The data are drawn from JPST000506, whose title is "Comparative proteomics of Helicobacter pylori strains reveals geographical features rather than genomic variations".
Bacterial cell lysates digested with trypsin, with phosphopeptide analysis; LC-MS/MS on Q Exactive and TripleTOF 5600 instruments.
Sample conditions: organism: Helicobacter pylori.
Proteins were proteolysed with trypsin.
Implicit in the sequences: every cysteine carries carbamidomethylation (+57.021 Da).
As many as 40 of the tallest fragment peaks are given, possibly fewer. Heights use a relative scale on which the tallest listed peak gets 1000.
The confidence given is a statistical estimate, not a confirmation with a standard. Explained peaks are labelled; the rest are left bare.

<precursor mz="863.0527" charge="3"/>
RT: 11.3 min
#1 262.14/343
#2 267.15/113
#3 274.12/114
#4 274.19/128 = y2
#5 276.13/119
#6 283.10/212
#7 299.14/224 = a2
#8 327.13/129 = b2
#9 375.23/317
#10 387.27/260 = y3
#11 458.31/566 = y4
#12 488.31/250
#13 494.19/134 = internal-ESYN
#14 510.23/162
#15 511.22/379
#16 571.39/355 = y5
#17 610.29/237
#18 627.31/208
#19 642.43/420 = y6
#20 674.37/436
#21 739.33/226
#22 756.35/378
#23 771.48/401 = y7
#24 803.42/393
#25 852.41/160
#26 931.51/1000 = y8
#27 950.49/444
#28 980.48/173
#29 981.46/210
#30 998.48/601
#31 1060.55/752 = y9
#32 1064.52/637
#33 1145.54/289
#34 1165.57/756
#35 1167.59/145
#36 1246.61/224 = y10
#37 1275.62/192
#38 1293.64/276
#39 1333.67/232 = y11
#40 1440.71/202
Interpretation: YYSESYNEAFSWECEALALVR
Confidence: secure, 99%
Modified residues: only the fixed ones; Calculated mass: 2586.1373 Da; Error: -0.4 ppm; Intensity explained: 38%; Cleavages seen: 11 of 20; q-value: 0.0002; Species: Helicobacter pylori; Order not fixed by the main ion series: S3-F10, V20-R21